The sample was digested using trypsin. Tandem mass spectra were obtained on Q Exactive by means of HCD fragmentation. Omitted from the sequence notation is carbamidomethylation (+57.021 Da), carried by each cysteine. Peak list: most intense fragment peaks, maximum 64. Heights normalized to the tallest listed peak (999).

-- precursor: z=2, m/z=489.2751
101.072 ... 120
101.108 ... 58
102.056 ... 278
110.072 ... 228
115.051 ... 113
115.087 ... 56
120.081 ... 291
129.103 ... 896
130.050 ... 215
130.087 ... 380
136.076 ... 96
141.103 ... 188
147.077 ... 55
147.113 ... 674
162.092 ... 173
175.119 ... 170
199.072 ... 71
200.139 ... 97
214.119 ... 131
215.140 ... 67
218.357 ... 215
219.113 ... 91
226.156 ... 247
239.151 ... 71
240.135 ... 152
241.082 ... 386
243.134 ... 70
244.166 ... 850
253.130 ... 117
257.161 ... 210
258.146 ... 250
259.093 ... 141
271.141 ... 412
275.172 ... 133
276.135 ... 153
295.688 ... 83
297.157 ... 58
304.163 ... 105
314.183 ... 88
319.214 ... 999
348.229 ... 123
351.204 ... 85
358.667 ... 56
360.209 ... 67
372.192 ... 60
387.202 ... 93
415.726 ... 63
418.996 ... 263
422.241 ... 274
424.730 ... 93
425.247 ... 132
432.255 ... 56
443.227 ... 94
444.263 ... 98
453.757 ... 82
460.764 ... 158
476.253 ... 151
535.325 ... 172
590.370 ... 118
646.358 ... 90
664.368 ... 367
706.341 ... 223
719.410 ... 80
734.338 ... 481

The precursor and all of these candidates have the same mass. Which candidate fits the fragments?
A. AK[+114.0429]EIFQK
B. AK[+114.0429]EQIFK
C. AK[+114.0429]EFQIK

Chosen: A (AK[+114.0429]EIFQK). Ion matches (b and y): 8 for A, 6 for B and 6 for C.

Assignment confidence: 0.99
Interpreted peaks: imm Q at 101.072 | imm K at 101.108 | imm E at 102.056 | imm F at 120.081 | y1-H2O+ at 129.103 | y1-NH3+ at 130.087 | y1+ at 147.113 | y2-H2O+ at 257.161 | y2-NH3+ at 258.146 | y2+ at 275.172 | b2-NH3+ at 297.157 | b2+ at 314.183 | y3+ at 422.241 | b3+ at 443.227 | y6++ at 453.757 | y4+ at 535.325 | y5-H2O+ at 646.358 | y5+ at 664.368